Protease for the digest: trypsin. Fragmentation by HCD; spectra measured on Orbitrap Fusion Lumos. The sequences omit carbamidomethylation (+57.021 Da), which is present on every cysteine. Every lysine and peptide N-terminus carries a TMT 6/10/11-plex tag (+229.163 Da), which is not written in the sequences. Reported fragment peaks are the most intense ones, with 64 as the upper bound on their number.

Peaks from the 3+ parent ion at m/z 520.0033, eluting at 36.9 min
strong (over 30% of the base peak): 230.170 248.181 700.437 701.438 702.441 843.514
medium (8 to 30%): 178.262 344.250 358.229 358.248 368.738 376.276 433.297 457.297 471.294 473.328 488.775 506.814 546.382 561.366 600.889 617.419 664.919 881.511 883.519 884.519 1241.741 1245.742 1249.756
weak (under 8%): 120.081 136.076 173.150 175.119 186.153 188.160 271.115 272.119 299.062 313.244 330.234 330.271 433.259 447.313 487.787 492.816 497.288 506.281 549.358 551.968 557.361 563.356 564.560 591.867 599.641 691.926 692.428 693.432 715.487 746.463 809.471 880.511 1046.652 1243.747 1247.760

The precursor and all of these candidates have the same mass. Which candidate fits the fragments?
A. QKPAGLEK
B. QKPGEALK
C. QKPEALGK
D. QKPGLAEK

QKPEALGK, labeled C. Matched b and y ions per candidate: 8 for A, 8 for B, 14 for C and 8 for D.

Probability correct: 0.99
Fragment ions:
y1: 376.28
y2: 433.30
y3: 546.38
y4: 617.42
y5: 746.46
y6: 843.51
y7++: 600.89
b1: 358.23
b2: 715.49
b2++: 358.25
b4++: 471.29
b5++: 506.81
b6++: 563.36
b7++: 591.87
a1: 330.23
tag ion: 230.17